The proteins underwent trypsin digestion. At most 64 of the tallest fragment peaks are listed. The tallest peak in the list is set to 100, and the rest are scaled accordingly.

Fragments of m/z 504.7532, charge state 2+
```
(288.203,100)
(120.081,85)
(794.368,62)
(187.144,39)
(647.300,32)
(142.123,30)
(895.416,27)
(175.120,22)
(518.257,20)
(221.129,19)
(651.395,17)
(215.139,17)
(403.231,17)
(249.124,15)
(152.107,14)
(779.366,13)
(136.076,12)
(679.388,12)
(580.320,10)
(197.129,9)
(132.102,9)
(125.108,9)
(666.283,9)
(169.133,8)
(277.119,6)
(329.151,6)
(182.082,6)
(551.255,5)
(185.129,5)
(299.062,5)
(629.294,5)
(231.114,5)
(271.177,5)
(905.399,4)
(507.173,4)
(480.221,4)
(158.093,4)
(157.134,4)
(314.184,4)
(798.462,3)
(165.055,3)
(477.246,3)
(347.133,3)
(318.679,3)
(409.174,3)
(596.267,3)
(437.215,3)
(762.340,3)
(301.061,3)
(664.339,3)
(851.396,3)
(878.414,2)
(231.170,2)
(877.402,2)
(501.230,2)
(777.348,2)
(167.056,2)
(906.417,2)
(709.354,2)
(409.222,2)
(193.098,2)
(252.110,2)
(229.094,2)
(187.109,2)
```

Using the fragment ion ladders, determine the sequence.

The precursor's neutral mass is 1007.492 Da, given m/z 504.7532 and charge 2+.

y ions read from the C-terminal end; the starting point is water plus a proton (19.018):
y1 175.120: +156.102 = R
y2 288.203: +113.083 = L/I
y3 403.231: +115.028 = D
y4 518.257: +115.026 = D
y5 647.300: +129.043 = E
y6 794.368: +147.068 = F
y7 895.416: +101.048 = T
MH+ minus the last y ion: 113.08 = L/I

The matching peptide is LTFEDDLR; 1007.492 Da is its calculated mass. Note that the steps do not separate L from I.

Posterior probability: 99%
Explained peaks: imm(F) 120.081, y1-NH3 158.093, y1 175.120, a2 187.144, b2-H2O 197.129, b2 215.139, internal TF-CO 221.129, internal TF-H2O 231.114, internal TF 249.124, y2-NH3 271.177, internal FE 277.119, y2 288.203, y3 403.231, y4-NH3 501.230, internal FEDD 507.173, y4 518.257, y5-H2O 629.294, y5 647.300, y6-NH3 777.348, y6 794.368, y7-H2O 877.402, y7 895.416